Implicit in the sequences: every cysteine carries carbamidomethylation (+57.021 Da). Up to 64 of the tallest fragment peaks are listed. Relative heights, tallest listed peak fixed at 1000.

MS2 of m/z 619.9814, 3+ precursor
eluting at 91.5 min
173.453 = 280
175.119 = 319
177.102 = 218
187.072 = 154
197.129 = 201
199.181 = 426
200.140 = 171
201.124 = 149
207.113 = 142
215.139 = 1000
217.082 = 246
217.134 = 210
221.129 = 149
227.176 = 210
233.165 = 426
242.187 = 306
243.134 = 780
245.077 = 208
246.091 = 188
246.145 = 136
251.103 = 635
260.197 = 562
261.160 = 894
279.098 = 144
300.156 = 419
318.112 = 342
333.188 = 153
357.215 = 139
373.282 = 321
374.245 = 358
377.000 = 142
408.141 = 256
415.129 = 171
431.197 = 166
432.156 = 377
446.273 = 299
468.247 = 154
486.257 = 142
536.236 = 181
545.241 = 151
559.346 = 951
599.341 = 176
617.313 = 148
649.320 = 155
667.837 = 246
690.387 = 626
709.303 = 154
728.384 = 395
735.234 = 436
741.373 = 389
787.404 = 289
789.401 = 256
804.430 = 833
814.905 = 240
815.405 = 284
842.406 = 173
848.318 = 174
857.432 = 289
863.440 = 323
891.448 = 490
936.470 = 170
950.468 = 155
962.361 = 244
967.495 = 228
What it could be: {"LELKDEYYNMGEIIK": "almost certain, 99%"}
Modifications: none
Monoisotopic mass: 1856.9230 Da
Precursor mass error: -0.3 ppm
Bonds covered: 9 of 14
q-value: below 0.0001
Species: Fusobacterium nucleatum
Residues the ladder does not order: L1-E2, L3-D5, G11-E12, I14-K15
Fragment annotation: 215.139 -> a2, 242.187 -> y2-H2O, 243.134 -> b2, 260.197 -> y2, 300.156 -> internal GEI, 318.112 -> internal MGE, 357.215 -> internal LKD, 373.282 -> y3, 408.141 -> internal DEY, 431.197 -> internal MGEI, 432.156 -> internal NMGE, 486.257 -> internal ELKD, 536.236 -> internal KDEY, 559.346 -> y5, 599.341 -> b5, 690.387 -> y6, 728.384 -> b6, 787.404 -> y7-NH3, 804.430 -> y7, 891.448 -> b7, 950.468 -> y8-NH3, 967.495 -> y8

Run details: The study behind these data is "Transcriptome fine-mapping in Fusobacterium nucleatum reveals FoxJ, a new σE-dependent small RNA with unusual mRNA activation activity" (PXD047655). Sample organism: Fusobacterium nucleatum subsp. nucleatum ATCC 23726. Sample details: strain: ATCC 23726; material: cells; genome: NZ_CP028109.1. Peptides were generated by digestion with trypsin. Fragmentation by HCD; spectra measured on Orbitrap Fusion.